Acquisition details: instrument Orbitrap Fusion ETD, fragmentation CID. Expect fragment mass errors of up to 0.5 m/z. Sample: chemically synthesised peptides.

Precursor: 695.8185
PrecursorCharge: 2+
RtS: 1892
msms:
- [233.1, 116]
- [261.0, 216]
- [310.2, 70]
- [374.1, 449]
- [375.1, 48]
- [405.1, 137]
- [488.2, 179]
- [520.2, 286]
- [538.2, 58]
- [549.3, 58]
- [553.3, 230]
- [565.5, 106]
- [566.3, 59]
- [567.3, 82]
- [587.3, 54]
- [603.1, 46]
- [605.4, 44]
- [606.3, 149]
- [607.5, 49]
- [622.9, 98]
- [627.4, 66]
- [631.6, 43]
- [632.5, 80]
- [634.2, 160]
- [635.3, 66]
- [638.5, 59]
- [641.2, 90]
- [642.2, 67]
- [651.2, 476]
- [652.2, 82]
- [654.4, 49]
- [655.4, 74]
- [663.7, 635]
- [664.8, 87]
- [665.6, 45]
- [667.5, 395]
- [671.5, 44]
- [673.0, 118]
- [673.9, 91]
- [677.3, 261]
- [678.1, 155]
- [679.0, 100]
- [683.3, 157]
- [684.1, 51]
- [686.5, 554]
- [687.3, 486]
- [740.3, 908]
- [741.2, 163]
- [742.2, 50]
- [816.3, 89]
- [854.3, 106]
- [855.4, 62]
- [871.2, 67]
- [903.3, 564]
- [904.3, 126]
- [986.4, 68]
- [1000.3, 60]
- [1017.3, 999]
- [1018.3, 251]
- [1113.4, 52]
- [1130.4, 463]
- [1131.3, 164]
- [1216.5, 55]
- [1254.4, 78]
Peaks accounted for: 405.1 [y3], 520.2 [y4], 683.3 [y5], 740.3 [y6], 903.3 [y7], 1017.3 [y8], 1130.4 [y9], 261.0 [b2], 374.1 [b3], 488.2 [b4], 651.2 [b5], 871.2 [b7], 986.4 [b8], 1216.5 [b10], 1000.3 [y8-NH3], 1113.4 [y9-NH3], 634.2 [b5-NH3], 854.3 [b7-NH3], 233.1 [a2], 686.5 [precursor-H2O²⁺], 375.1 [b3 isotope], 635.3 [b5-NH3 isotope], 652.2 [b5 isotope], 684.1 [y5 isotope], 741.2 [y6 isotope], 855.4 [b7-NH3 isotope], 904.3 [y7 isotope], 1018.3 [y8 isotope], 1131.3 [y9 isotope]
Putative peptide: M[Oxidation]LLNYGYDTER
How sure: near certain
Not ruled out: none found
Modified residues: oxidation on M1 | Molecular formula: C60H91N15O21S | Calculated monoisotopic mass: 1389.6235 Da | Precursor mass error: -0.7 ppm | Explained intensity: 62% | Backbone bonds with an ion: 8 of 10 | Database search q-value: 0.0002 | Neutral mass: 1389.622 Da | Order not shown by the fragments: M1-L2, T9-E10